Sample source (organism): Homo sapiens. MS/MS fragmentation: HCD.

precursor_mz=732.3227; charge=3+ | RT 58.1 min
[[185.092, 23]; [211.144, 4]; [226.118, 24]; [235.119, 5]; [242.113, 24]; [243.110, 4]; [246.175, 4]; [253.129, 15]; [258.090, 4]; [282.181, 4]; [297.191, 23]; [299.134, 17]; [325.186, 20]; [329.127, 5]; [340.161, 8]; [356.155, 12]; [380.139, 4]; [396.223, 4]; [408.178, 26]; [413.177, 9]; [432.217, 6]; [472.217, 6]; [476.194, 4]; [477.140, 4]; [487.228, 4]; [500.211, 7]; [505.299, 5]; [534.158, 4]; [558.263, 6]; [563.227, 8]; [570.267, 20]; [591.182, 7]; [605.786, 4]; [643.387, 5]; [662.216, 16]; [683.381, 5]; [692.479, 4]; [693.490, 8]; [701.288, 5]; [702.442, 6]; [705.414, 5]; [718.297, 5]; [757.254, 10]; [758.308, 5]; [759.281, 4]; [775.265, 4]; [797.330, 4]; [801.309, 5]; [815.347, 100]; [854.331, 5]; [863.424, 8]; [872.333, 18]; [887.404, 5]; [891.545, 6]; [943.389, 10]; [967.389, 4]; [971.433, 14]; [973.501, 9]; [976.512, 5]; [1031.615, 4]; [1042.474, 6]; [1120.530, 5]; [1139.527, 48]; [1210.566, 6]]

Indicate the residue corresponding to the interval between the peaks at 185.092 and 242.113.
The match is glycine (G): gap 57.021, residue mass 57.021.

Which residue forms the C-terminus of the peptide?
Histidine (H)

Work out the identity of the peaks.
185.09 -> b2, 211.14 -> internal-PL, 226.12 -> internal-PAG, 235.12 -> y2-H2O, 242.11 -> b3, 243.11 -> internal-AGGG, 253.13 -> y2, 258.09 -> internal-PC(cam), 282.18 -> internal-PLA, 299.13 -> b4, 325.19 -> internal-PAGV, 329.13 -> internal-PC(cam)A, 340.16 -> y3, 356.16 -> b5, 408.18 -> y7++, 413.18 -> b6, 472.22 -> a7, 476.19 -> internal-PC(cam)AF, 487.23 -> y4, 500.21 -> b7, 558.26 -> y5, 563.23 -> internal-PC(cam)AFS, 570.27 -> y11++, 605.79 -> y12++, 718.30 -> y6, 757.25 -> b9-H2O, 775.27 -> b9, 815.35 -> y7, 967.39 -> b11-H2O, 971.43 -> y9, 1042.47 -> y10, 1139.53 -> y11, 1210.57 -> y12

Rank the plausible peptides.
{"(ac)-AAGGGGSC(cam)DPLAPAGVPC(cam)AFSPH": "very high"}

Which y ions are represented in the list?
y2, y3, y4, y5, y6, y7, y9, y10, y11 and y12.

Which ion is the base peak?
m/z 815.347 corresponds to y7, i.e. the last 7 residues (PCAFSPH), charge 1+.

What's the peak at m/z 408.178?
m/z 408.178 is identified as y7++, representing the last 7 residues (PCAFSPH), charge 2+.

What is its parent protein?
WD repeat-containing protein 43 (WDR43, Q15061), residues 2 to 24.